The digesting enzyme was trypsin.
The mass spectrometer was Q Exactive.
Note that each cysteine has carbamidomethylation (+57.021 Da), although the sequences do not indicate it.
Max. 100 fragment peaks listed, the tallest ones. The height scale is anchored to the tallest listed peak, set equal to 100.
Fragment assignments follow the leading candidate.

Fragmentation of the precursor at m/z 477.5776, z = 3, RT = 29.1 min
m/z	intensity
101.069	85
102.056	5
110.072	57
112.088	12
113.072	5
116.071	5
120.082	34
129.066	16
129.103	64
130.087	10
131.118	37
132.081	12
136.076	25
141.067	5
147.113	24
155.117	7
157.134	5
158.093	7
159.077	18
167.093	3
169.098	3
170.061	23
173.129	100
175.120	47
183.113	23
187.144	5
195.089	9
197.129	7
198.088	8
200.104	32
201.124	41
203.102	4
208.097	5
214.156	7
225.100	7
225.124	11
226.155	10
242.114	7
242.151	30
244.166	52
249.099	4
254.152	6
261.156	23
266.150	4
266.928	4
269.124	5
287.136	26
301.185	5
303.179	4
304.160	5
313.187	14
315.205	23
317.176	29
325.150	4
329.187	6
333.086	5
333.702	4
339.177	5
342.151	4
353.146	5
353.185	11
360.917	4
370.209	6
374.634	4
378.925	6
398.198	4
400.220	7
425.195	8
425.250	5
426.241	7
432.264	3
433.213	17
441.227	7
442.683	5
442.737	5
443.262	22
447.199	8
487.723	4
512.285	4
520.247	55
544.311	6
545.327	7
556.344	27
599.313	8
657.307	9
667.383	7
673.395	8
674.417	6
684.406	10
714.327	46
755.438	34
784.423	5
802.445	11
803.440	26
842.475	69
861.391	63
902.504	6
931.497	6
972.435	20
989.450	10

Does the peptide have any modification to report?
Modifications to report: none.

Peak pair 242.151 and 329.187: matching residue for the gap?
Gap of 87.036 observed, consistent with residue mass 87.032 for serine (S).

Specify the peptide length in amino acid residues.
Length: 13 residues.

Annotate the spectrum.
- 175.120: y1
- 433.213: y4
- 520.247: y5
- 657.307: y6
- 714.327: y7
- 861.391: y8
- 989.450: y9
- 242.151: b2
- 329.187: b3
- 158.093: y1-NH3
- 972.435: y9-NH3
- 225.124: b2-NH3
- 214.156: a2
- 301.185: a3
- 110.072: imm(H)
- 112.088: imm(R-NH3)
- 120.082: imm(F)

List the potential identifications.
IQSLQFGHSSGNR (firm)
Probable second peptide in the scan: ISAQIQAPK, charge 2, m/z 478.28; its peaks: y1 147.113, b2 201.124, y2 244.166, y3 315.205, b4 400.220, y4 443.262, y5 556.344, y6 684.406, y7 755.438, y8 842.475